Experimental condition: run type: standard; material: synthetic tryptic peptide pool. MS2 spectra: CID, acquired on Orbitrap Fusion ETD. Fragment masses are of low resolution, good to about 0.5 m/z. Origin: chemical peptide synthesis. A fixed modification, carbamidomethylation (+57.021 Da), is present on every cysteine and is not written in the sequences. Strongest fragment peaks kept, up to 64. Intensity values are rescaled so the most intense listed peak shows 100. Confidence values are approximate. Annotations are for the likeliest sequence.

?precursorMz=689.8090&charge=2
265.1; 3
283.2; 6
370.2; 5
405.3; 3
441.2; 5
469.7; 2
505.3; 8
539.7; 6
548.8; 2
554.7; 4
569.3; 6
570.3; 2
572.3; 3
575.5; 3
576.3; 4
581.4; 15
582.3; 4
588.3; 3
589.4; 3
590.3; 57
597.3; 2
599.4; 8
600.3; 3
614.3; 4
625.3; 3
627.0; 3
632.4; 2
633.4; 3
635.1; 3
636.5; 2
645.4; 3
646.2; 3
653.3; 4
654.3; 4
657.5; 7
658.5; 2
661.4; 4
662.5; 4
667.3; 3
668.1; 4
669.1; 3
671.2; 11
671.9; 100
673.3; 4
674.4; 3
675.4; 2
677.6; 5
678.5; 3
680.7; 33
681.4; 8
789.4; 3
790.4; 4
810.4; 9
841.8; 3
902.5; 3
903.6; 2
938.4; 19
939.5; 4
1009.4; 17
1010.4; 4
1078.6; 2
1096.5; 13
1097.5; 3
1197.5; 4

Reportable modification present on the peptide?
No, there is none to report.

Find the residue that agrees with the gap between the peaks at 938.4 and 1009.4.
The spacing comes out at 71.0. That corresponds to alanine (A), residue mass 71.0.

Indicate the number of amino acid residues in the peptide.
A total of 12 residues.

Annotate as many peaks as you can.
283.2,y2
370.2,y3
441.2,y4
569.3,y5
570.3,y5 13C
590.3,b11-18(2+)
680.7,prec-18(2+)
810.4,b7
938.4,b8
939.5,b8 13C
1009.4,b9
1010.4,b9 13C
1078.6,b10-18
1096.5,b10
1097.5,b10 13C
1197.5,b11

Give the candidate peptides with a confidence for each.
HESLDDLQASTY
Confidence: 99%
Other contenders: nothing close